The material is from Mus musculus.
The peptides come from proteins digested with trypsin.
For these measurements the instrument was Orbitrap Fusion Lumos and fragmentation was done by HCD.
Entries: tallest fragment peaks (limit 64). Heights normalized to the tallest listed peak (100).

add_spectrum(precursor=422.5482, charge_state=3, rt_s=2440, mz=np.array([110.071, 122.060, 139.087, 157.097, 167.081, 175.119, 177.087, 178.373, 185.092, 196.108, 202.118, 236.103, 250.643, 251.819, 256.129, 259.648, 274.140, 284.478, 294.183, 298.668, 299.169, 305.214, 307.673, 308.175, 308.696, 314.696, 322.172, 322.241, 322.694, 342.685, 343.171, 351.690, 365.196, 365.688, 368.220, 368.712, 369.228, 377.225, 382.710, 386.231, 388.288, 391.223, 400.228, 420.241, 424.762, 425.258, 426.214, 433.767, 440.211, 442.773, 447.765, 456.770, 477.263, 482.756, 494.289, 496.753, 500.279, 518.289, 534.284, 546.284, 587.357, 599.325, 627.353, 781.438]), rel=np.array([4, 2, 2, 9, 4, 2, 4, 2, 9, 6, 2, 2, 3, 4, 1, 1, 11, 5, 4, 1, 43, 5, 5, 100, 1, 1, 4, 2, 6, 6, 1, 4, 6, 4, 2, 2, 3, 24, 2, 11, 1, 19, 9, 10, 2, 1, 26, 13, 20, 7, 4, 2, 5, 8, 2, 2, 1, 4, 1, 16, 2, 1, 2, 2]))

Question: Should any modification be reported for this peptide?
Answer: Modified: yes (a TMTpro tag on the N-terminus and phosphorylation on S3).

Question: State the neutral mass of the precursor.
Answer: The value is 1264.623 Da, the product of (m/z − 1.00728) and 3.

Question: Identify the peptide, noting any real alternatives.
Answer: {"[+304.2071]-RGS[+79.9663]GHLPSA": "99%"}

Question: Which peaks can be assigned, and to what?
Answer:
177.087 → y2
274.140 → y3
343.171 → b3 2+
440.211 → b5 2+
496.753 → b6 2+
256.129 → y3-H2O
587.357 → b3-H3PO4
294.183 → b3-H3PO4 2+
322.694 → b4-H3PO4 2+
781.438 → b5-H3PO4
391.223 → b5-H3PO4 2+
447.765 → b6-H3PO4 2+
110.071 → immonium H
305.214 → tag ion

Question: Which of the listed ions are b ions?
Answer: b3, b5 and b6.

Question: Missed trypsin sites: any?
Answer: The missed-cleavage count is 1, with no cut after R1.

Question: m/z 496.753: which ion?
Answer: The annotation at m/z 496.753 is b6 2+, which stands for the first 6 residues (RGSGHL), charge 2+.